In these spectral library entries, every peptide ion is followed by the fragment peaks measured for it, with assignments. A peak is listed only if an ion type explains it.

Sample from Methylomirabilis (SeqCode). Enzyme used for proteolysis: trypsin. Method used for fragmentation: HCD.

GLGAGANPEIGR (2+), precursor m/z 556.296
143.117 75 a(2)
171.112 34 b(2)
175.118 22 y(1)
186.086 37 int AN
228.134 56 b(3)
257.125 37 int GAGA
571.320 100 y(5)
685.365 47 y(6)
756.395 28 y(7)
813.421 77 y(8)
941.468 40 y(10)
Probability correct: 0.99